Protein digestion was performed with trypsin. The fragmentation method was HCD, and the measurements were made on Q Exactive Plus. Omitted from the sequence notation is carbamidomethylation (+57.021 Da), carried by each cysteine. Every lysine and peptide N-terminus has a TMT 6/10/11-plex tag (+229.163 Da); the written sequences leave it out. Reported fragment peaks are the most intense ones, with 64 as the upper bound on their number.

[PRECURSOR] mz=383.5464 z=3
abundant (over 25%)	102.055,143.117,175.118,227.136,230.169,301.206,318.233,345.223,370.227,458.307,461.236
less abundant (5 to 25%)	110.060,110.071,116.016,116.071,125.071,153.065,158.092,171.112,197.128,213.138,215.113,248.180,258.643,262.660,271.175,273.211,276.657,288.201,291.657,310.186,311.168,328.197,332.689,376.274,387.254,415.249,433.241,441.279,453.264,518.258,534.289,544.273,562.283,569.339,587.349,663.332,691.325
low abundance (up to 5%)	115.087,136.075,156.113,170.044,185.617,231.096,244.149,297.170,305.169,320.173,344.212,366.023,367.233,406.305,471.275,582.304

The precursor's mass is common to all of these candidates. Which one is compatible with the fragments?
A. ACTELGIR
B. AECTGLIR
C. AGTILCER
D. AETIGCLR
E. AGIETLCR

Answer A: ACTELGIR. b and y ion matches: 9 for A, 5 for B, 2 for C, 3 for D and 2 for E.

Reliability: near certain
Peak labels:
  175.118 y1
  288.201 y2
  345.223 y3
  458.307 y4
  587.349 y5
  301.206 b1
  461.236 b2
  562.283 b3
  691.325 b4
  158.092 y1-NH3
  271.175 y2-NH3
  328.197 y3-NH3
  441.279 y4-NH3
  569.339 y5-H2O
  544.273 b3-H2O
  273.211 a1
  433.241 a2
  534.289 a3
  663.332 a4
  143.117 internal-LG-CO
  171.112 internal-LG
  231.096 internal-TE
  102.055 imm E
  230.169 cleaved tag